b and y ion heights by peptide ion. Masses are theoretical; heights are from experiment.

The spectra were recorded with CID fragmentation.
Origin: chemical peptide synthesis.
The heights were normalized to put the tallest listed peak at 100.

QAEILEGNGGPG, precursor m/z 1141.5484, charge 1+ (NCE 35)
(329.146, 2) b3,
(401.178, 2) y5,
(442.230, 3) b4,
(458.199, 13) y6,
(555.314, 5) b5,
(587.242, 27) y7,
(684.356, 24) b6,
(700.326, 39) y8,
(741.378, 9) b7,
(813.410, 14) y9,
(855.421, 28) b8,
(912.442, 24) b9,
(942.453, 10) y10,
(969.464, 100) b10,
(1013.490, 2) y11,
(1066.516, 6) b11

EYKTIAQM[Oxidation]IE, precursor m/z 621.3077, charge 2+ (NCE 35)
(261.145, 58) y2,
(293.113, 6) b2,
(408.180, 92) y3,
(421.208, 12) b3,
(475.255, 13) y8++,
(491.239, 32) b8++,
(522.256, 6) b4,
(536.238, 86) y4,
(547.781, 94) b9++,
(556.786, 4) y9++,
(607.276, 100) y5,
(635.340, 30) b5,
(706.377, 35) b6,
(720.360, 10) y6,
(821.407, 58) y7,
(834.436, 30) b7,
(949.502, 25) y8,
(981.471, 42) b8,
(1094.555, 17) b9

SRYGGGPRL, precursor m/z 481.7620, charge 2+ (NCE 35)
(244.140, 15) b2,
(407.204, 23) b3,
(416.215, 62) b8++,
(442.277, 8) y4,
(464.225, 100) b4,
(499.299, 23) y5,
(521.247, 8) b5,
(556.320, 23) y6,
(578.268, 23) b6,
(719.383, 54) y7

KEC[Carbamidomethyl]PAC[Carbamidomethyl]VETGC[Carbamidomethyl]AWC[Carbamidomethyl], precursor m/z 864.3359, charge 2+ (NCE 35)
(258.145, 3) b2,
(365.128, 34) y2,
(418.175, 20) b3,
(423.186, 2) b7++,
(436.165, 11) y3,
(515.228, 3) b4,
(538.231, 2) b9++,
(586.265, 19) b5,
(596.196, 9) y4,
(646.757, 4) b11++,
(653.217, 15) y5,
(682.276, 17) b12++,
(746.296, 37) b6,
(754.265, 53) y6,
(775.315, 100) b13++,
(845.364, 85) b7,
(883.307, 38) y7,
(974.407, 56) b8,
(982.376, 30) y8,
(1075.455, 38) b9,
(1132.476, 16) b10,
(1142.406, 19) y9,
(1213.443, 4) y10,
(1292.507, 31) b11,
(1310.496, 28) y11,
(1363.544, 65) b12,
(1470.527, 6) y12,
(1549.623, 23) b13

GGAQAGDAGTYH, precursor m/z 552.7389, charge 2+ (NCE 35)
(156.077, 1) y1,
(186.087, 5) b3,
(314.146, 14) b4,
(319.140, 6) y2,
(385.183, 32) b5,
(420.188, 7) y3,
(442.204, 9) b6,
(460.199, 22) y9++,
(477.209, 23) y4,
(495.717, 13) y10++,
(524.228, 6) y11++,
(557.231, 2) b7,
(628.269, 14) b8,
(663.273, 14) y6,
(685.290, 7) b9,
(720.295, 100) y7,
(786.338, 3) b10,
(791.332, 62) y8,
(919.390, 3) y9,
(949.401, 6) b11

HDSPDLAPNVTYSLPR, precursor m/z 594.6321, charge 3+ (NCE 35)
(272.172, 10) y2,
(318.179, 3) y5++,
(333.148, 2) b6++,
(368.667, 12) b7++,
(385.256, 12) y3,
(417.193, 1) b8++,
(472.288, 16) y4,
(474.215, 8) b9++,
(523.749, 100) b10++,
(552.205, 4) b5,
(559.304, 23) y10++,
(574.273, 25) b11++,
(635.351, 16) y5,
(655.804, 13) b12++,
(665.289, 11) b6,
(673.359, 3) y12++,
(699.320, 18) b13++,
(736.326, 75) b7,
(755.862, 13) b14++,
(765.402, 1) y14++,
(835.467, 4) y7,
(947.422, 2) b9,
(949.510, 2) y8,
(1046.490, 10) b10

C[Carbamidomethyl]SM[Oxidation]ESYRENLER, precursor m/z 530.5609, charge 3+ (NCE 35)
(175.119, 12) y1,
(248.070, 10) b2,
(266.148, 1) y4++,
(304.162, 4) y2,
(330.669, 1) y5++,
(395.105, 8) b3,
(408.720, 21) y6++,
(417.246, 12) y3,
(465.676, 7) b7++,
(490.251, 25) y7++,
(524.148, 8) b4,
(533.767, 8) y8++,
(587.219, 4) b9++,
(598.289, 90) y9++,
(611.180, 3) b5,
(643.761, 10) b10++,
(660.331, 11) y5,
(671.806, 100) y10++,
(708.282, 7) b11++,
(715.322, 62) y11++,
(816.432, 1) y6

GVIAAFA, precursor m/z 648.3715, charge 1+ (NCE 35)
(237.123, 1) y2,
(270.181, 1) b3,
(341.218, 5) b4,
(379.198, 3) y4,
(412.255, 35) b5,
(492.282, 4) y5,
(559.324, 100) b6,
(591.350, 5) y6

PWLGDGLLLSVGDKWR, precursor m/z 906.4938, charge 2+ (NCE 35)
(397.223, 11) b3,
(454.245, 11) b4,
(480.767, 6) y8++,
(489.293, 33) y3,
(569.272, 44) b5,
(604.320, 17) y4,
(626.293, 11) b6,
(661.342, 39) y5,
(679.875, 6) y12++,
(708.386, 6) y13++,
(726.398, 11) b14++,
(739.377, 22) b7,
(760.410, 33) y6,
(764.928, 39) y14++,
(819.438, 28) b15++,
(847.442, 83) y7,
(852.461, 61) b8,
(857.967, 39) y15++,
(960.526, 56) y8,
(965.545, 17) b9,
(1052.578, 11) b10,
(1073.610, 50) y9,
(1151.646, 11) b11,
(1186.694, 22) y10,
(1243.716, 100) y11,
(1323.694, 22) b13,
(1358.743, 6) y12,
(1415.764, 22) y13,
(1451.789, 6) b14,
(1528.848, 28) y14,
(1637.869, 11) b15

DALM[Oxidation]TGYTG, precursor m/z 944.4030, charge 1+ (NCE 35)
(447.191, 12) b4,
(498.219, 13) y5,
(548.238, 10) b5,
(605.260, 13) b6,
(645.255, 17) y6,
(758.339, 15) y7,
(768.323, 98) b7,
(869.371, 100) b8

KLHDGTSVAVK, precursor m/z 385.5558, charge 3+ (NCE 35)
(147.113, 2) y1,
(247.640, 5) b4++,
(317.218, 4) y3,
(326.674, 2) b6++,
(370.190, 2) b7++,
(379.245, 100) b3,
(416.287, 2) y4,
(455.243, 1) b9++,
(457.241, 2) y9++,
(503.319, 2) y5,
(504.777, 4) b10++,
(513.783, 17) y10++,
(661.388, 4) y7

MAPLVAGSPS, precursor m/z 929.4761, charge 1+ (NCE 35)
(413.222, 1) b4,
(418.193, 2) y5,
(512.290, 7) b5,
(517.262, 5) y6,
(583.327, 11) b6,
(640.349, 8) b7,
(727.381, 100) b8,
(824.433, 11) b9